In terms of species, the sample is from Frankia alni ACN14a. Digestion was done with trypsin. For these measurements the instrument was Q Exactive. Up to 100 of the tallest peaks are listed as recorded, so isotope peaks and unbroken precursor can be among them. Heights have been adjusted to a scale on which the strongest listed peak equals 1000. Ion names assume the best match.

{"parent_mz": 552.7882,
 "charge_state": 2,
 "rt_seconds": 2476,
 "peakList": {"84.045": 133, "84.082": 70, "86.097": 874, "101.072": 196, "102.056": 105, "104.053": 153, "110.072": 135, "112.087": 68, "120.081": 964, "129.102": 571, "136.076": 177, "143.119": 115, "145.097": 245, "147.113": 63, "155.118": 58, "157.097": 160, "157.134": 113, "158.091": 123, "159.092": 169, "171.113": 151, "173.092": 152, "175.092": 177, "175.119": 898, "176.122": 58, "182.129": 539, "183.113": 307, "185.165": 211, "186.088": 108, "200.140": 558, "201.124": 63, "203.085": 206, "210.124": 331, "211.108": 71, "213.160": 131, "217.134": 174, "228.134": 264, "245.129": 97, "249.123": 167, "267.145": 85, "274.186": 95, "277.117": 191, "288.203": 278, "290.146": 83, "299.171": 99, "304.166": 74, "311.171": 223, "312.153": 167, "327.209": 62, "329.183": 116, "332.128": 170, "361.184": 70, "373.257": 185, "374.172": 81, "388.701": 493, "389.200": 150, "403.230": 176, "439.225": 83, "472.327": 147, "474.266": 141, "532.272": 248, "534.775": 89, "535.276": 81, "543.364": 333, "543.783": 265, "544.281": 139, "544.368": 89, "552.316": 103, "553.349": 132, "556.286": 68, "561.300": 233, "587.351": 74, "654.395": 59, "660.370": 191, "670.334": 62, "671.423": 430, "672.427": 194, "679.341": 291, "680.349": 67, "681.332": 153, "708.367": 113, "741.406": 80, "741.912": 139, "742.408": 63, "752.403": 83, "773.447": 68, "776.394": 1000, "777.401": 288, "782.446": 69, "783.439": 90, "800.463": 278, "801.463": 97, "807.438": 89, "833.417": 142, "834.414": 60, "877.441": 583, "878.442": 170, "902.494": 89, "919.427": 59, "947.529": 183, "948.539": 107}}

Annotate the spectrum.
84.045 Imm-E-H2O
86.097 Imm-L/I
102.056 Imm-E
104.053 Imm-M
112.087 Imm-R-NH3
158.091 y1-NH3
175.092 a2
175.119 y1
176.122 y1 isotope
203.085 b2
288.203 y2
332.128 b3
403.230 y3
474.266 y4
543.783 prec-H2O^2+
544.281 prec-H2O^2+ isotope
561.300 y5
660.370 y6
773.447 y7
902.494 y8

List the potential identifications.
  MAELVSADLR [strong, 95%]
Probable co-eluting peptide: QVTPFEIDR, 2+, precursor 552.79. Ions: b2 228.134, y2 290.146, b3 329.183, y4 532.272, y5 679.341, y6 776.394, y7 877.441